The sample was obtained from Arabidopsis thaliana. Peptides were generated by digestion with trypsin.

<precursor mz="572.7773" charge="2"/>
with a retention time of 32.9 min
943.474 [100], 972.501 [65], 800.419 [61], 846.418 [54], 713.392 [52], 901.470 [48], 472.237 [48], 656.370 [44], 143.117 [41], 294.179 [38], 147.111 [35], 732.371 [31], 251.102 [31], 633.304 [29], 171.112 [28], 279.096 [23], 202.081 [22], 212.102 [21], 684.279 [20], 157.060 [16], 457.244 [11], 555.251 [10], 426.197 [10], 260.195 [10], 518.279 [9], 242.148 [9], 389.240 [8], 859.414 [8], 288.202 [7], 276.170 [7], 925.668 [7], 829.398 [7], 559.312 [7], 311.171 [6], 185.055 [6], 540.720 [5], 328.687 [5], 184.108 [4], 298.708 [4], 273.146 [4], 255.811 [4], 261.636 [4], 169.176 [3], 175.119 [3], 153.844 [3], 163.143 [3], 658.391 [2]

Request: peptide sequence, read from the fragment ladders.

Taking the precursor at m/z 572.7773 with its charge of 2+, we get a neutral mass of 1143.540 Da.

The y ladder begins at 19.018 (water plus a proton) and is read from the C-terminus:
y1 147.111: +128.093 = K
y2 260.195: +113.084 = L/I
y3 389.240: +129.045 = E
y4 518.279: +129.039 = E
y5 633.304: +115.025 = D
y6 732.371: +99.067 = V
y7 846.418: +114.047 = N
y8 943.474: +97.056 = P
Intact peptide (MH+) less the final y ion: 201.07 = a gap (could be N + S, in either order)

Combined: {201.07}PNVDEELK. These steps give only the mass of each gap. L is written for L/I.

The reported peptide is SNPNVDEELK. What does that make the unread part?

The gap of 201.07 is SN, calculated 201.075.
The peptide's calculated mass is 1143.541 Da.

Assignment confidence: 0.99
Matched peaks: [(147.111, "y1"), (185.055, "b2-NH3"), (202.081, "b2"), (260.195, "y2"), (311.171, "PNV internal"), (389.240, "y3"), (426.197, "PNVD internal"), (472.237, "y8^2"), (518.279, "y4"), (633.304, "y5"), (684.279, "PNVDEE internal"), (732.371, "y6"), (829.398, "y7-NH3"), (846.418, "y7"), (943.474, "y8")]